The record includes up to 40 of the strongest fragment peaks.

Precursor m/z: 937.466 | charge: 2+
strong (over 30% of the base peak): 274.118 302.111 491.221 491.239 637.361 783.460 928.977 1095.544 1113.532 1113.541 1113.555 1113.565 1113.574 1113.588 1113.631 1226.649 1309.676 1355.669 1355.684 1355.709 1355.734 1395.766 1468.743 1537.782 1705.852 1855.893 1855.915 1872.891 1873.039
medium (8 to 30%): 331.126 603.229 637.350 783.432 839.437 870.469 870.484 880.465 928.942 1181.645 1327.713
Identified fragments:
1355.68	b11
1226.65	b10
1468.74	b12
928.98	parent-NH3++
783.46	b6
1537.78	b13-H2O
1095.54	b9-H2O
302.11	y2-NH3
1113.57	b9
1327.71	a11
870.48	b7
331.13	SQD internal
637.35	b5-H2O
Assignment: EQQRLKSQDLELSWN
Confidence in the match: highly likely, 90%
Modifications: none; Formula: C80H128N24O28; Share of listed intensity explained: 32%; Bonds covered: 6 of 14; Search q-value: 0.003; Neutral mass: 1872.917 Da; Order not fixed by the main ion series: E1-K6, Q8-D9, S13-N15

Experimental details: The sample is from Homo sapiens. Conditions of this sample: run type: fraction series; strain: IHW09093; material: HLA-homozygous B lymphoblastoid cells; medium: RPMI with 15% fetal bovine serum and sodium pyruvate; extract: HLA-DQ-bound peptides (SPVL3 antibody affinity eluate); fraction: RP-HPLC fraction 21. Undigested sample; no protease applied. The spectra were recorded on TripleTOF 5600.